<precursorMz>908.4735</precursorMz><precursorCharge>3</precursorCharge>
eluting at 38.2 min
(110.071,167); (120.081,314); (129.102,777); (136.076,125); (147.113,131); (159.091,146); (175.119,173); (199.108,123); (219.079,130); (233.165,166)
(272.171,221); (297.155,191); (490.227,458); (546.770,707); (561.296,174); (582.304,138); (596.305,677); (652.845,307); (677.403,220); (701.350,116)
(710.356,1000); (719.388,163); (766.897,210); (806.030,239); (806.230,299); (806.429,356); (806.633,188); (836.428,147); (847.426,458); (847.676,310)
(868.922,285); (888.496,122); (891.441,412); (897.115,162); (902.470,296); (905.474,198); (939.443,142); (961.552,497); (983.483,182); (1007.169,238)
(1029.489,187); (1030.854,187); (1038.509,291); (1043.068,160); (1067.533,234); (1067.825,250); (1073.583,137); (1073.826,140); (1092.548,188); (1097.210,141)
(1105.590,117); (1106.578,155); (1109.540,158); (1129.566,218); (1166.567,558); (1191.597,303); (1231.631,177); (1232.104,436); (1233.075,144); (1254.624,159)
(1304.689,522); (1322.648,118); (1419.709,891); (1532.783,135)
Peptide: TPEDAAGVTHLVLPGVGAFGDCAEKLR (0.90)
Mods: none; Chemical formula: C119H191N33O38S; Bonds covered: 13 of 26; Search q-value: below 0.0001; From protein: Imidazole glycerol phosphate synthase subunit HisH (hisH, B2UL24); Species: Akkermansia muciniphila; Residues whose order the peaks leave open: T1-P2, E3-A5, A6-H10, G15-V16, G20-D21, C22-L26
Peak labels:
m/z 110.07: immonium H
m/z 120.08: immonium F
m/z 175.12: y1
m/z 199.11: b2
m/z 490.23: b10(2+)
m/z 546.77: b11(2+)
m/z 596.31: b12(2+)
m/z 652.85: b13(2+)
m/z 701.35: y14-H2O(2+)
m/z 710.36: y14(2+)
m/z 719.39: y6
m/z 766.90: y15(2+)
m/z 891.44: y8
m/z 902.47: precursor-H2O(3+)
m/z 1038.51: y9
m/z 1105.59: y22(2+)
m/z 1109.54: y10
m/z 1166.57: y11
m/z 1191.60: b12
m/z 1254.62: y25-NH3(2+)
m/z 1304.69: b13
m/z 1322.65: y13
m/z 1419.71: y14
m/z 1532.78: y15

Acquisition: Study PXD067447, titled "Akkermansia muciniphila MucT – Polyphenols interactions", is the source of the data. The sample was obtained from Akkermansia muciniphila ATCC BAA-835. Digestion of the proteins employed trypsin. Instrument and fragmentation method: Orbitrap Exploris 480, HCD.